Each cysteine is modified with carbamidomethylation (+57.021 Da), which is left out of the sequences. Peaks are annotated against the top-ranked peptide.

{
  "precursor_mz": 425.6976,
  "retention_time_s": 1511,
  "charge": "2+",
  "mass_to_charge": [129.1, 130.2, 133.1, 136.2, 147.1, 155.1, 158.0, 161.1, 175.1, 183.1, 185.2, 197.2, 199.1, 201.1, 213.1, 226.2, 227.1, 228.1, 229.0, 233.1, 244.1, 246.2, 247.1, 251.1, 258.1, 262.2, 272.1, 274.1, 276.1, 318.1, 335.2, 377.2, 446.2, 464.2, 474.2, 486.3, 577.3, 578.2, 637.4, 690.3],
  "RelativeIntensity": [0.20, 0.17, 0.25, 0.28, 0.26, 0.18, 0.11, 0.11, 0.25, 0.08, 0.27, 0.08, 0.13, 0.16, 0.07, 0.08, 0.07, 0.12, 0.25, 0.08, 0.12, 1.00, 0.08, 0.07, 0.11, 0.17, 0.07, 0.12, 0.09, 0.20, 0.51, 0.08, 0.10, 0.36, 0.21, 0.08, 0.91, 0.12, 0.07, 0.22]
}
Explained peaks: 175.1 -> y1 +R, 262.2 -> y2 +S, 377.2 -> y3 +D, 464.2 -> y4 +S, 276.1 -> y5^2 +S, 229.0 -> b2 +DL, 474.2 -> b5 +ASS, 158.0 -> y1-NH3, 244.1 -> y2-H2O, 201.1 -> a2, 272.1 -> a3, 446.2 -> y4-H2O or a5
Proposed sequence: DLASSDSR
Estimated probability: 0.95
Modified residues: none
Formula: C32H55N11O16
Calculated mass: 849.3828 Da
Precursor error: -2.6 ppm
Bond coverage: 6 of 7
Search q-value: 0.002
Protein: DNA excision repair protein ERCC-5 (ERCC5, P28715)
Observed mass: 849.381 Da
Residues whose order the peaks leave open: D1-L2

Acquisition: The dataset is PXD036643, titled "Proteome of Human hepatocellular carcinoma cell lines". organism=Homo sapiens. Proteomic profiling of nine commonly used hepatocellular carcinoma cell lines, with each cell line's digest fractionated by high-pH reversed-phase chromatography into six fractions and analysed by data-dependent LC-MS/MS. The aim is a proteome overview of the cell lines and a spectral library for DIA quantification. The runs here are the six fractions of one replicate of the HCCLM3 cell line. Cells lysed in T-PER with sonication, FASP trypsin digestion, high-pH reversed-phase tip fractionation into six fractions; nanoLC C18 80-min gradient on Orbitrap Fusion Lumos, DDA with HCD and ion-trap MS2. Recorded for this sample: run type: fraction series; strain: HCCLM3; material: cultured cells; health: hepatocellular carcinoma; medium: DMEM with 10% fetal bovine serum; extract: whole-cell lysate tryptic peptides, high-pH reversed-phase fractionated; fraction: 2. Peptides were produced with trypsin as the protease. The peptide ions were fragmented by HCD. Fragment masses are of low resolution, good to about 0.5 m/z.